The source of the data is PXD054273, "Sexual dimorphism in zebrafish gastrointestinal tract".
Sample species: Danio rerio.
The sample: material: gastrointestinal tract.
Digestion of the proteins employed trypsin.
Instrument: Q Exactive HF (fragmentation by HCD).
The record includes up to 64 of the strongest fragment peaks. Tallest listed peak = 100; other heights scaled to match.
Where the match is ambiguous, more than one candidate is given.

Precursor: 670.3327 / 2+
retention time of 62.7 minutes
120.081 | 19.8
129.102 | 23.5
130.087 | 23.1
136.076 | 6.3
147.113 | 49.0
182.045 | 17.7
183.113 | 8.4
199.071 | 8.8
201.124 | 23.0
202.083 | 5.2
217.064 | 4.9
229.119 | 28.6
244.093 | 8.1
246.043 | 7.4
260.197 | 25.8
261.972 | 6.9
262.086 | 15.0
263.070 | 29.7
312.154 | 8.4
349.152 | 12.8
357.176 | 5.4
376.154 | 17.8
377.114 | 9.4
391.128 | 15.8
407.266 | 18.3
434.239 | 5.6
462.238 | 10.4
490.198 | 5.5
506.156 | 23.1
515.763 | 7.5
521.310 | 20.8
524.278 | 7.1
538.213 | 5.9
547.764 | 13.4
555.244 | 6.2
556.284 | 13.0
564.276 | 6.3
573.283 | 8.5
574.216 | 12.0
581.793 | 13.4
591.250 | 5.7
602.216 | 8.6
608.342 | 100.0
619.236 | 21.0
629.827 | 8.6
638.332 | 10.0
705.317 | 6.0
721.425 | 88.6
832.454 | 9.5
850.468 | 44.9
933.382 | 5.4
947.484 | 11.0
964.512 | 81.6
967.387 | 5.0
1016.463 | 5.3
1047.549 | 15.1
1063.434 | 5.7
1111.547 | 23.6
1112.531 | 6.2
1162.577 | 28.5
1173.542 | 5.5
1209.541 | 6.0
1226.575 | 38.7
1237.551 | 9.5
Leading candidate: IDM(ox)NEISNFIK (0.99)
Modified residues: oxidation on M3 | Monoisotopic mass: 1338.6490 Da | Precursor error: +1.4 ppm | Share of listed intensity explained: 82% | Cleavages seen: 10 of 10 | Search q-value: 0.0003 | From protein: Sucrase-isomaltase, intestinal (si, A0AC58HWA7) | Precursor neutral mass: 1338.651 Da | Cleavage: one end was not made by the enzyme | Order taken from the database: none
Peak labels:
| m/z | ion |
|---|---|
| 120.081 | F immonium |
| 129.102 | y1-H2O+ |
| 130.087 | y1-NH3+ |
| 147.113 | y1+ |
| 201.124 | a2+ |
| 202.083 | internal SN |
| 229.119 | b2+ |
| 244.093 | internal NE |
| 260.197 | y2+ |
| 262.086 | internal M(ox)N |
| 263.070 | internal DM(ox) |
| 312.154 | b3-CH4SO+ |
| 349.152 | internal SNF |
| 357.176 | internal NEI |
| 376.154 | b3+ |
| 377.114 | internal DM(ox)N |
| 391.128 | internal M(ox)NE |
| 407.266 | y3+ |
| 462.238 | internal ISNF |
| 490.198 | b4+ |
| 506.156 | internal DM(ox)NE |
| 521.310 | y4+ |
| 547.764 | y9-NH3++ |
| 555.244 | b5-CH4SO+ |
| 602.216 | b5-NH3+ |
| 608.342 | y5+ |
| 619.236 | b5+ |
| 638.332 | prec-CH4SO++ |
| 721.425 | y6+ |
| 832.454 | y7-H2O+ |
| 850.468 | y7+ |
| 947.484 | y8-NH3+ |
| 964.512 | y8+ |
| 1047.549 | y9-CH4SO+ |
| 1063.434 | b9-NH3+ |
| 1111.547 | y9+ |
| 1162.577 | y10-CH4SO+ |
| 1209.541 | y10-NH3+ |
| 1226.575 | y10+ |